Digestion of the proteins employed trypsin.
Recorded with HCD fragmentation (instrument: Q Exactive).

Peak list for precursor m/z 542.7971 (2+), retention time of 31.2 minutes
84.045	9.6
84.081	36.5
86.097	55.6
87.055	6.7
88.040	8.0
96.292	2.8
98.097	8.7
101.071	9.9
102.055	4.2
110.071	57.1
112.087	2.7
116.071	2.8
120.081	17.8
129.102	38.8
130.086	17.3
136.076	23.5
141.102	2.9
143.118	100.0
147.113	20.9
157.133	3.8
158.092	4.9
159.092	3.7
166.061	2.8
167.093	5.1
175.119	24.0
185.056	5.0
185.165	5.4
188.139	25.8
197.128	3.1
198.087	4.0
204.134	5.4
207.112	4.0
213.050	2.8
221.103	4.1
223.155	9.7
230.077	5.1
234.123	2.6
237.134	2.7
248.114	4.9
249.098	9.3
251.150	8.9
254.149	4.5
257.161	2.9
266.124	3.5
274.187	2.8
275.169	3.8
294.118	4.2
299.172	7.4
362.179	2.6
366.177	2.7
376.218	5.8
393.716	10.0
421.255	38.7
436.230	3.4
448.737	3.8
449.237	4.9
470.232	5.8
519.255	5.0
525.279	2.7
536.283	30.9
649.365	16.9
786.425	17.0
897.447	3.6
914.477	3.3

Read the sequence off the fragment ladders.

Precursor m/z 542.7971 at 2+ works out to 1083.580 Da neutral mass.

y series from the C-terminal end, starting value H2O + H+ (19.018):
y1 175.119: +156.101 = R
y2 274.187: +99.068 = V
y3 421.255: +147.068 = F
y4 536.283: +115.028 = D
y5 649.365: +113.082 = L/I
y6 786.425: +137.060 = H
y7 914.477: +128.052 = Q
Remainder from the last y ion to MH+: 170.11 = L/I with the terminal +57.02

For the b series, read from the N-terminus and start from a proton (1.007):
b? 299.172: +298.165 = unidentified residues
b? 436.230: +137.058 = H

The matching peptide is [Carbamidomethyl]-LQHIDFVR; 1083.583 Da is its calculated mass. These steps cannot tell L from I.

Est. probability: 90%
Peak annotations: 175.119 y1 | 274.187 y2 | 421.255 y3 | 536.283 y4 | 649.365 y5 | 786.425 y6 | 393.716 y6++ | 914.477 y7 | 299.172 b2 | 436.230 b3 | 158.092 y1-NH3 | 257.161 y2-NH3 | 519.255 y4-NH3 | 448.737 y7-H2O++ | 143.118 a1 | 223.155 internal HI-CO | 251.150 internal HI | 266.124 internal QH | 366.177 internal HID | 84.045 Imm-Q-NH3 | 86.097 Imm-L/I | 88.040 Imm-D | 101.071 Imm-Q | 110.071 Imm-H | 112.087 Imm-R-NH3 | 120.081 Imm-F